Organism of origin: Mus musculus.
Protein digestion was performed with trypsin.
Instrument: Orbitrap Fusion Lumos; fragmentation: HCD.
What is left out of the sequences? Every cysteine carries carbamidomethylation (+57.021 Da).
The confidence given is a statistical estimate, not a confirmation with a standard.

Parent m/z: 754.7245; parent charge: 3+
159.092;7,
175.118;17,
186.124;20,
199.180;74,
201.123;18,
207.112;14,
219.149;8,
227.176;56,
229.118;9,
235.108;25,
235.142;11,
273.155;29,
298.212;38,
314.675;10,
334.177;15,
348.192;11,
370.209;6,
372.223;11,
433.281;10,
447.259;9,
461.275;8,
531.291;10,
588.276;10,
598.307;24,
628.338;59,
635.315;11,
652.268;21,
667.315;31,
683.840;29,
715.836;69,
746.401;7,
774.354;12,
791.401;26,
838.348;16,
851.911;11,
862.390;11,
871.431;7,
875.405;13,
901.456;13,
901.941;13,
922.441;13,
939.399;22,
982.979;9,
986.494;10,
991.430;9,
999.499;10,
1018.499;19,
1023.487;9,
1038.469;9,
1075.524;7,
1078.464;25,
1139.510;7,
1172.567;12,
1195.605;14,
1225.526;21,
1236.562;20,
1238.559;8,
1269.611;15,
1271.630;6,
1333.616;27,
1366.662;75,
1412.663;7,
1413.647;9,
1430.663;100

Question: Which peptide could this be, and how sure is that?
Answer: IIAYVSGKPPPTVTWSM[Oxidation]NER
Assignment confidence: 99%

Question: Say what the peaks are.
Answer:
immonium W: 159.092
y1: 175.118
internal GK: 186.124
a2: 199.180
internal TV: 201.123
internal AY-CO: 207.112
b2: 227.176
internal AY: 235.108
internal SGK: 273.155
b3: 298.212
internal AYV: 334.177
internal IAY: 348.192
internal SGKP: 370.209
internal VSGK: 372.223
a4: 433.281
internal IAYV: 447.259
b4: 461.275
y5-CH4SO: 588.276
y11-CH4SO^2: 635.315
y5: 652.268
y11^2: 667.315
y12-CH4SO^2: 683.840
y12^2: 715.836
y6-CH4SO: 774.354
y6: 838.348
y15^2: 851.911
y7-CH4SO: 875.405
y16^2: 901.456
y7: 939.399
y17^2: 982.979
y18-CH4SO^2: 986.494
y18^2: 1018.499
y8: 1038.469
y9: 1139.510
y10-CH4SO: 1172.567
y10: 1236.562
y11: 1333.616
y12-H2O: 1412.663
y12-NH3: 1413.647
y12: 1430.663

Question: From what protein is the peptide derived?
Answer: Titin (Ttn, A2ASS6), residues 18333 to 18352.

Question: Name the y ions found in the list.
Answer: y1, y5, y6, y7, y8, y9, y10, y11, y12, y15, y16, y17 and y18.